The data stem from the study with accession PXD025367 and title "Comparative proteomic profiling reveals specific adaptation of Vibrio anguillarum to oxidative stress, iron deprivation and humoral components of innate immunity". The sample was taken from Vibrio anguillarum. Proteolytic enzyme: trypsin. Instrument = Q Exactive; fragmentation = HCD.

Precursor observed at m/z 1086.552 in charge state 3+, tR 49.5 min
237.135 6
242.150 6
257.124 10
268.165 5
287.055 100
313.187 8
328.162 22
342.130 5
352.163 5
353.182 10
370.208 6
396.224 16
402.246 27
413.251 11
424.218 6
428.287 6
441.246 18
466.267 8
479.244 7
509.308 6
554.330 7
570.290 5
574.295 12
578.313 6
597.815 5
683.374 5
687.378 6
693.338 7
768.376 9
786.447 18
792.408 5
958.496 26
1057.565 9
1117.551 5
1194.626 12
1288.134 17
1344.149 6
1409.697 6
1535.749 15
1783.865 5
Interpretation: AGAQLLEPIMHVDVFTPEDHVGDVIGDLNR, probability 90%
Monoisotopic mass: 3256.6187 Da
Bonds covered: 14 of 29
Protein: Elongation factor G (fusA, A0A191W5W9)
Residues: 594-623
Protein's organism: Vibrio anguillarum
Measured neutral mass: 3256.634 Da
Order not shown by the fragments: A1-Q4, P8-M10, H11-V14, F15-T16, P17-D19, G22-D23, G26-D27, L28-R30
Assignments: internal HV 237.135 | internal QL 242.150 | internal GAQ 257.124 | internal AQL 313.187 | b4 328.162 | internal PED 342.130 | internal HVD 352.163 | internal GAQL 370.208 | y3 402.246 | a5 413.251 | b5-NH3 424.218 | b5 441.246 | internal PIMH 479.244 | b6 554.330 | y5 574.295 | internal PIMHV 578.313 | y11^2+ 597.815 | b7 683.374 | y6 687.378 | internal PIMHVD 693.338 | y14^2+ 768.376 | y7 786.447 | y9 958.496 | y10 1057.565 | y20^2+ 1117.551 | y11 1194.626 | y23^2+ 1288.134 | y24-NH3^2+ 1344.149 | y14 1535.749 | y16 1783.865